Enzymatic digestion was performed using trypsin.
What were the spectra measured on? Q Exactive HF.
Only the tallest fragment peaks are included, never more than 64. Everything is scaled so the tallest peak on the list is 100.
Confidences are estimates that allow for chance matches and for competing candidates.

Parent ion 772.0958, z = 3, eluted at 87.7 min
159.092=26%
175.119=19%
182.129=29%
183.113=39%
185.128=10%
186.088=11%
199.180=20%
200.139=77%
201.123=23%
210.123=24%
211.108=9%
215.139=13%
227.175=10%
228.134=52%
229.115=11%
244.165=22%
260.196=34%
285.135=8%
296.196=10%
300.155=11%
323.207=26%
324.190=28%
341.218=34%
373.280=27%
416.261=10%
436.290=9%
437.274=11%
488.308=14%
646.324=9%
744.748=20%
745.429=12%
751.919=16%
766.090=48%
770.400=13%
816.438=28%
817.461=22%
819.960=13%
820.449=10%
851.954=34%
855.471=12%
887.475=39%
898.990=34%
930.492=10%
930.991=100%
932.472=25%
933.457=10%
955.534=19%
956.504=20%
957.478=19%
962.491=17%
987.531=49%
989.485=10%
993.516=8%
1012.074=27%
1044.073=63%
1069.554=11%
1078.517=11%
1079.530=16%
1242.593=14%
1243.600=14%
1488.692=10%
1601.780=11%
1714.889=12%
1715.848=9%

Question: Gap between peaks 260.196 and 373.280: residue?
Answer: The residue matching the gap of 113.084 is leucine or isoleucine (L/I), residue mass 113.084.

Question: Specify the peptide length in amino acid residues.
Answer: The peptide has 21 residues.

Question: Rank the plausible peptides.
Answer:
* QVLLSAAEAAEM[Oxidation]ILRVDDILK 0.99

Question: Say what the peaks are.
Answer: 930.991 (y17++), 200.139 (a2), 1044.073 (y19++), 228.134 (b2), 987.531 (y18++), 766.090 (precursor-H2O+++), 887.475 (y16++), 183.113 (LS-H2O internal), 851.954 (y15++), 341.218 (b3), 898.990 (y17-CH4SO++), 260.196 (y2), 324.190 (b3-NH3), 816.438 (y14++), 1012.074 (y19-CH4SO++), 373.280 (y3), 323.207 (b3-H2O), 210.123 (b2-H2O), 201.123 (LS internal), 199.180 (LL-CO internal), 955.534 (y18-CH4SO++), 962.491 (b18-H2O++), 751.919 (y13++), 488.308 (y4), 819.960 (y15-CH4SO++), 855.471 (y16-CH4SO++), 437.274 (b4-NH3), 227.175 (LL internal), 436.290 (b4-H2O), 211.108 (b2-NH3)
Likely interfering peptide: FHPIFQWLYFDAVEC[Carbamidomethyl]LPK/3 at m/z 770.72, with 244.165 (y2), 285.135 (b2), 646.324 (y5), 770.400 (b6), 1069.554 (b8), 1078.517 (y9)